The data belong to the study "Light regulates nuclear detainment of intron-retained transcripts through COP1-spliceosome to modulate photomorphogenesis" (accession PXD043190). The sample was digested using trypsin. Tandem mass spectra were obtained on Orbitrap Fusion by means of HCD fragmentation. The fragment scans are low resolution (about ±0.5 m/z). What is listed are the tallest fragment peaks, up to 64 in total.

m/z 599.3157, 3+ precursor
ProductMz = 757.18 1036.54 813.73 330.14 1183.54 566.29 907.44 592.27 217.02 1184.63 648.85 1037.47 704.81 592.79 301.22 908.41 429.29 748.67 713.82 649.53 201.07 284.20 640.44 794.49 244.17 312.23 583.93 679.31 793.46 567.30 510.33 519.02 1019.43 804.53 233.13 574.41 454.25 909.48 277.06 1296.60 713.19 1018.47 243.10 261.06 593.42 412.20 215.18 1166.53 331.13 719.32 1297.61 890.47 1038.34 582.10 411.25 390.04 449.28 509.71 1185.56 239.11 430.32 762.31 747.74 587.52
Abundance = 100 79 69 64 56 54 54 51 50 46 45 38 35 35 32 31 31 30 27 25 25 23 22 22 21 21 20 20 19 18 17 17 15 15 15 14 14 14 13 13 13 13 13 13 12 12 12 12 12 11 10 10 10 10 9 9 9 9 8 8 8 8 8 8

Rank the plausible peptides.
GILSELFENNIHQGPK
Probability correct: 99%

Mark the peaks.
757.18 = y13++, 1036.54 = y9+, 813.73 = y14++, 1183.54 = y10+, 566.29 = y5+, 907.44 = y8+, 592.27 = y10++, 1184.63 = y10+ 13C, 648.85 = y11++, 1037.47 = y9+ 13C, 301.22 = y3+, 908.41 = y8+ 13C, 429.29 = y4+, 748.67 = b13++, 713.82 = y12++, 284.20 = b3+ or y3-NH3+, 244.17 = y2+, 679.31 = y6+, 793.46 = y7+, 567.30 = y5+ 13C, 519.02 = y9++, 804.53 = y14-H2O++, 454.25 = y8++, 1296.60 = y11+, 1018.47 = y9-H2O+, 412.20 = y4-NH3+, 215.18 = y4++, 1166.53 = y10-NH3+, 1297.61 = y11+ 13C, 890.47 = y8-NH3+, 411.25 = y4-H2O+, 509.71 = y9-H2O++, 430.32 = y4+ 13C

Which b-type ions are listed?
b13.

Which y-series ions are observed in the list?
y2, y3, y4, y5, y6, y7, y8, y9, y10, y11, y12, y13 and y14.